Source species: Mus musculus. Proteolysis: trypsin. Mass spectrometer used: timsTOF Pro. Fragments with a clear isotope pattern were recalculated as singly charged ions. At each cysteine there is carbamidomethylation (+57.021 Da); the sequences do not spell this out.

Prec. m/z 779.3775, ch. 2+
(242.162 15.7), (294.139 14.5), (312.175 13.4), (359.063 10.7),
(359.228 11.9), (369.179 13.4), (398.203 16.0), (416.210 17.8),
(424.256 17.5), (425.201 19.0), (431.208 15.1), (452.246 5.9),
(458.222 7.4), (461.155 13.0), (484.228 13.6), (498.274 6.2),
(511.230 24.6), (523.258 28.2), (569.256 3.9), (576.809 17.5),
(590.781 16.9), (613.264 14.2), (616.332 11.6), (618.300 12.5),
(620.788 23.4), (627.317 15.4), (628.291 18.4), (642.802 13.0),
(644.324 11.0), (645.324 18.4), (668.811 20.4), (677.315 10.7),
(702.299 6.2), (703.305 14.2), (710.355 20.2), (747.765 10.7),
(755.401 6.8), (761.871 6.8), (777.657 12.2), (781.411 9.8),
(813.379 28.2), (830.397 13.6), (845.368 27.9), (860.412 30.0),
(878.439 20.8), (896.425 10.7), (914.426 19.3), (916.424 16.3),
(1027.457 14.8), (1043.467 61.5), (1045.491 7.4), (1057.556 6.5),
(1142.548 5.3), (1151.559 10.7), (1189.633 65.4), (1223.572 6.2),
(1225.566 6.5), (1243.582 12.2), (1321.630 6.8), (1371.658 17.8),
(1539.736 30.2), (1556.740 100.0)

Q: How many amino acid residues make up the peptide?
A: 14 residues long.

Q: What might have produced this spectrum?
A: SVQTVETISEGDHR, probability 0.99

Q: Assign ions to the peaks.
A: 312.175 = y2 | 613.264 = y5 | 813.379 = y7 | 914.426 = y8 | 1043.467 = y9 | 1243.582 = y11 | 416.210 = b4 | 644.324 = b6 | 1225.566 = y11-H2O | 677.315 = y12-H2O++ | 398.203 = b4-H2O | 431.208 = int(TVET) | 458.222 = int(QTVE)

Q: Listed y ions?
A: y2, y5, y7, y8, y9 and y11.

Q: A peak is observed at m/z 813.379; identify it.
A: The ion observed at m/z 813.379 is y7. It represents the last 7 residues (ISEGDHR), charge 1+.

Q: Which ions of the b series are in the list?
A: b4 and b6.